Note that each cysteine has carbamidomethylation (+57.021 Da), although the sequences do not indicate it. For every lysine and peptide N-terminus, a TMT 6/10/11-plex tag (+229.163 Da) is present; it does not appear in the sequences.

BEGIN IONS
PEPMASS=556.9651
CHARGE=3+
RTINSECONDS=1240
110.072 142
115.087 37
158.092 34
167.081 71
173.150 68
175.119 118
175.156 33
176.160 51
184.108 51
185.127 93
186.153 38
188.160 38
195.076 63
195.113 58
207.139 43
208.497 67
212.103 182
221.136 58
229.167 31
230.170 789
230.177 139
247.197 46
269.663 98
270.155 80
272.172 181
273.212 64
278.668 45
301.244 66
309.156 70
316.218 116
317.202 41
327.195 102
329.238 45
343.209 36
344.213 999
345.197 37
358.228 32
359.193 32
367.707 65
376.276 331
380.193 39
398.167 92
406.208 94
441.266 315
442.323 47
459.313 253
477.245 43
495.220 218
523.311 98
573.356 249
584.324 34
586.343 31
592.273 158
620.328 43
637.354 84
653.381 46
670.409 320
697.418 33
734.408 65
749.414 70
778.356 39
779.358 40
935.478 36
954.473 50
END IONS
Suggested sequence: NPPPNADPNM[Oxidation]K (confidence 99%)
Mods: oxidation on M10
Chemical formula: C66[13C]8H119N17[15N]2O22S
Calculated monoisotopic mass: 1667.8707 Da
Bonds covered: 7 of 10
Taxon: Homo sapiens
Stretches of unproven order: P3-N5, A6-D7
Fragment ions: 344.213 (b1), 230.170 (intact tag), 376.276 (y1), 670.409 (y4-CH4SO), 441.266 (b2), 459.313 (y2-CH4SO), 573.356 (y3-CH4SO), 495.220 (internal PPNAD), 592.273 (internal PPPNAD), 316.218 (a1), 523.311 (y2), 406.208 (internal PPPN), 398.167 (internal PNAD), 637.354 (y3), 309.156 (internal PPN), 749.414 (b5), 734.408 (y4), 367.707 (y4^2), 477.245 (internal PPPNA), 620.328 (y3-NH3), 380.193 (internal PPNA), 935.478 (b7), 359.193 (y4-NH3^2)

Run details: This one is from Homo sapiens. Sample details: run type: fraction series; material: cells; fraction: 3. Digestion enzyme: trypsin. Precursors were fragmented using HCD; instrument: Q Exactive HF.